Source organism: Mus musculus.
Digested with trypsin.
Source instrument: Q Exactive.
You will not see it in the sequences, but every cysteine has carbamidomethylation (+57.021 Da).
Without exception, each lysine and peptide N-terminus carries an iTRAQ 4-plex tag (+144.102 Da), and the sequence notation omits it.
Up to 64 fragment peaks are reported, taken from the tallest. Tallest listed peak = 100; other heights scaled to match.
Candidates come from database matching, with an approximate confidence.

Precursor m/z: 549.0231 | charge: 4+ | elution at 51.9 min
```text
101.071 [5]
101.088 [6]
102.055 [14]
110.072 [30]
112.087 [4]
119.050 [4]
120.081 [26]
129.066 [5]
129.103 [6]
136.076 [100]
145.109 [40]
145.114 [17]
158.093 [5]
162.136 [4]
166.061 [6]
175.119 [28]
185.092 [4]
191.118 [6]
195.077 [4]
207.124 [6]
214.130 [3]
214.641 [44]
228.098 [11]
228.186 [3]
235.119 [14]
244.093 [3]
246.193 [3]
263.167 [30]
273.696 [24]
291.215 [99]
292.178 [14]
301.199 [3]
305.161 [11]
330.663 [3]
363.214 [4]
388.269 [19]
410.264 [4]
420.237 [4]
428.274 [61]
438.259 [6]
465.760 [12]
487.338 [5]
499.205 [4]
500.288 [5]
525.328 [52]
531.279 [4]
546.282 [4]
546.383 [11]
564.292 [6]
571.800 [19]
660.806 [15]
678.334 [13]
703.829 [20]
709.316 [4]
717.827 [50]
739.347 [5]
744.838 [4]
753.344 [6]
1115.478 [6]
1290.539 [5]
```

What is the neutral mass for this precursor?
2192.063 Da, which is the difference m/z − 1.00728 multiplied by 4.

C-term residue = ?
Lysine (K)

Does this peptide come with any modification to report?
No, there is none to report.

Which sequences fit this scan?
FAGSGNEENRNNAYPHK, 99%

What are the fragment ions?
y1	291.215
y2	428.274
y2(2+)	214.641
y3	525.328
y3(2+)	263.167
b1	292.178
b2	363.214
b3	420.237
b5	564.292
b6	678.334
b11(2+)	660.806
b12(2+)	717.827
b13(2+)	753.344
y2-H2O	410.264
b5-H2O	546.282
b12-NH3(2+)	709.316
b13-NH3(2+)	744.838
int AG-CO	101.071
int AG	129.066
int PH-CO	207.124
int PH	235.119
int NE	244.093
immonium E	102.055
immonium H	110.072
immonium R-NH3	112.087
immonium F	120.081
immonium Y	136.076
whole tag	145.109

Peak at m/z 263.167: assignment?
The ion y3(2+) accounts for m/z 263.167: the last 3 residues (PHK), charge 2+.

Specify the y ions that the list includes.
y1, y2 and y3.

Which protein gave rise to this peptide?
NHL repeat-containing protein 2 (Nhlrc2, Q8BZW8), residues 390 to 406.